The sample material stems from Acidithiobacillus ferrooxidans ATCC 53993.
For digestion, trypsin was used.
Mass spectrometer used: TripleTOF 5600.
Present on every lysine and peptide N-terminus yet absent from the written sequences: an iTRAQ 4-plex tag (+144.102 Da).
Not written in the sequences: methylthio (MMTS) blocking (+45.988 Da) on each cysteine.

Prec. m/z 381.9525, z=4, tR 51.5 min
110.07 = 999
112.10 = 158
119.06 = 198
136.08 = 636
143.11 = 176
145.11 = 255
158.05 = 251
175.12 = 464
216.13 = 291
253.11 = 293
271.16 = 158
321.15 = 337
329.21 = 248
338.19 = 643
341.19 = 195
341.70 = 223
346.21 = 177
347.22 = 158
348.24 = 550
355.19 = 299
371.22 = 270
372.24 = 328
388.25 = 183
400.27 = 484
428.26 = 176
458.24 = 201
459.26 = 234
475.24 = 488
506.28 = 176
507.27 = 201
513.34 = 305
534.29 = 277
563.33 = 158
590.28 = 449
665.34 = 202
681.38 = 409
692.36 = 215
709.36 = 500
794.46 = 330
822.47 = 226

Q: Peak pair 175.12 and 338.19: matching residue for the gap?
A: Measured gap 163.07 versus residue mass 163.06: a match to tyrosine (Y).

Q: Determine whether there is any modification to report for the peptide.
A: No.

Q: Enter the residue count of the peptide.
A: It contains 11 residues.

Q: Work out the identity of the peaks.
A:
110.07	immonium H
136.08	immonium Y
175.12	y1
338.19	y2
355.19	b5^2
388.25	b2
534.29	b3-NH3
590.28	y4
692.36	b5-NH3
822.47	b6

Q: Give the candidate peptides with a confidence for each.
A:
1. SRYTGIIDHYR [0.99]

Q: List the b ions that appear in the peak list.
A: b2, b5 and b6.

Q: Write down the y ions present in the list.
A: y1, y2 and y4.

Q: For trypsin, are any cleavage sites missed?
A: Count: 1. Location: after R2.